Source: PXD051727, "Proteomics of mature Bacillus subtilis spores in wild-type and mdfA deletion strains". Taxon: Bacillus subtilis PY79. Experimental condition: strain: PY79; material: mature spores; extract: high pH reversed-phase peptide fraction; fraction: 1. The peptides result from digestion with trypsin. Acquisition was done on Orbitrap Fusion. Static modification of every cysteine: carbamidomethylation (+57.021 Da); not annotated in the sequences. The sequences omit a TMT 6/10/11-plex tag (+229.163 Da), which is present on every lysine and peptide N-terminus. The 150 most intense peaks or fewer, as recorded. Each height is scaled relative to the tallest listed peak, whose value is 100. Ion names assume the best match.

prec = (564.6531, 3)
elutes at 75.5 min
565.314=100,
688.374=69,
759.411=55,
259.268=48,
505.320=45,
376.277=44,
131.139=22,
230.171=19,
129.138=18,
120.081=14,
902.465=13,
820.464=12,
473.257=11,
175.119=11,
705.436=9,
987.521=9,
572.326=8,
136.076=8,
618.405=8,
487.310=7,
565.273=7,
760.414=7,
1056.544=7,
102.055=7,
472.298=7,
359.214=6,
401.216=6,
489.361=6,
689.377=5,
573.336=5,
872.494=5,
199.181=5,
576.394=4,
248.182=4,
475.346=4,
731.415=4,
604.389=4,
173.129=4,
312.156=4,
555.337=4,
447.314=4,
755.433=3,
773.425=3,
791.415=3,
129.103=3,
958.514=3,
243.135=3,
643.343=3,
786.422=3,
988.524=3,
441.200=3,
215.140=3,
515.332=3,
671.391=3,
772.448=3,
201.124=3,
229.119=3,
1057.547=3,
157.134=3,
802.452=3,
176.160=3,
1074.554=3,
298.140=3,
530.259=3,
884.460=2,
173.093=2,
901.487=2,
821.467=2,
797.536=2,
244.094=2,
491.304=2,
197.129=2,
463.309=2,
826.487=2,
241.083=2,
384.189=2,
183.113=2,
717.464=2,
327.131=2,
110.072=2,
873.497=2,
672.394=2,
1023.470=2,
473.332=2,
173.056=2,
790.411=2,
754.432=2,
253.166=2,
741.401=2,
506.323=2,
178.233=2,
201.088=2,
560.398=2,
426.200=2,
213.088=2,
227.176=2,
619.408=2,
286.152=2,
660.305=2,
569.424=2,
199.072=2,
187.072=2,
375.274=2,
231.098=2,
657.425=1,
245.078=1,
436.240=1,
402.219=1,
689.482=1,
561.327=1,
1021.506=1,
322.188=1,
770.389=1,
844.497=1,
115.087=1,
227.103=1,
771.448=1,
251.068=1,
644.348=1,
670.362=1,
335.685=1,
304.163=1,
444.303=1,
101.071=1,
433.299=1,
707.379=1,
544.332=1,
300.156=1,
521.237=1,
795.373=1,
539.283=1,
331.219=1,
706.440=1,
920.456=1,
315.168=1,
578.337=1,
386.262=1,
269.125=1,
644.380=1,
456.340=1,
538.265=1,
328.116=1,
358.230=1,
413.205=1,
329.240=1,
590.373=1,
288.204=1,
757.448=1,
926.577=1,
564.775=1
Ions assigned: 376.277 is y1, 505.320 is y2, 253.166 is y2^2, 618.405 is y3, 705.436 is y4, 820.464 is y5, 359.214 is b1, 472.298 is b2, 688.374 is b4, 759.411 is b5, 872.494 is b6, 987.521 is b7, 1074.554 is b8, 487.310 is y2-H2O, 802.452 is y5-H2O, 555.337 is b3-H2O, 670.362 is b4-H2O, 741.401 is b5-H2O, 1056.544 is b8-H2O, 331.219 is a1, 444.303 is a2, 731.415 is a5, 844.497 is a6, 173.129 is internal SL-CO, 183.113 is internal SL-H2O, 187.072 is internal DA, 197.129 is internal LT-H2O, 201.124 is internal SL, 215.140 is internal LT, 229.119 is internal ID, 243.135 is internal LE, 300.156 is internal DAI, 102.055 is imm(E), 230.171 is cleaved tag, 129.138 is reporter ion, 131.139 is reporter ion, 506.323 is y2 13C, 619.408 is y3 13C, 689.377 is b4 13C, 706.440 is y4 13C, 760.414 is b5 13C, 821.467 is y5 13C, 873.497 is b6 13C, 988.524 is b7 13C, 1057.547 is b8-H2O 13C
Possible sequences: {"ELTDAIDSLEK": "firm, 99%"}
Mods: only the fixed ones
Monoisotopic mass: 1690.9395 Da
Intensity explained: 50%
Bond coverage: 9 of 10
Protein match: Carboxy-terminal processing protease CtpA (ctpA, O34666)
Location: 217-227
Neutral mass: 1690.937 Da
Stretches of unproven order: T3-D4